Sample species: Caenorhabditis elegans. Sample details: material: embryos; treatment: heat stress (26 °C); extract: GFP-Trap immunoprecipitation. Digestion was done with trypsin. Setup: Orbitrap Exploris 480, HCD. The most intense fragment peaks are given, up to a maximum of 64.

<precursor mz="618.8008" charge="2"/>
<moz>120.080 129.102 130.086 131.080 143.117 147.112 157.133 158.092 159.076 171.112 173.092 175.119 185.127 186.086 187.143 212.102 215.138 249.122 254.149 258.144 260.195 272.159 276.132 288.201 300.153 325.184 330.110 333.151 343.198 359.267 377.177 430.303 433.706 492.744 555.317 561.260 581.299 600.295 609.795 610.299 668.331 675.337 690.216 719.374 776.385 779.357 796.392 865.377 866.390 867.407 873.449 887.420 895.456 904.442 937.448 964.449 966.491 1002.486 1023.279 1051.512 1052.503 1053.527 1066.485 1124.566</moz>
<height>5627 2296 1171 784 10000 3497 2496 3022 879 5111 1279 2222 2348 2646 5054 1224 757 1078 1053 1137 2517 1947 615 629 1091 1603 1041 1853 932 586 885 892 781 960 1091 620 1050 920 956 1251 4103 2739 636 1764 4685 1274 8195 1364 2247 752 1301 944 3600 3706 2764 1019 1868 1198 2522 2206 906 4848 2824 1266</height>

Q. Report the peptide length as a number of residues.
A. It contains 11 residues.

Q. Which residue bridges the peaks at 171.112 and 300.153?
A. The observed gap, 129.041, agrees with the residue mass of glutamate (E), 129.043.

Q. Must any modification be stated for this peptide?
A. Yes, specifically oxidation on M5 and carbamidomethylation on C6.

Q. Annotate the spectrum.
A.
y1	147.112
y2	260.195
y3	359.267
y4	430.303
y6	719.374
y7++	433.706
y8	937.448
y9	1066.485
b2	171.112
b3	300.153
y1-H2O	129.102
y1-NH3	130.086
y8-CH4SO	873.449
y9-CH4SO	1002.486
a2	143.117
a3	272.159
precursor-H2O++	609.795
precursor-H2O++ M+1	610.299

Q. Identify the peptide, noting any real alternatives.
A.
1. AVEAM(+15.99)C(+57.02)EAVLK [almost certain]

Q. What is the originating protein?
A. DNA replication licensing factor mcm-4 (mcm-4, Q95XQ8), residues 757 to 767.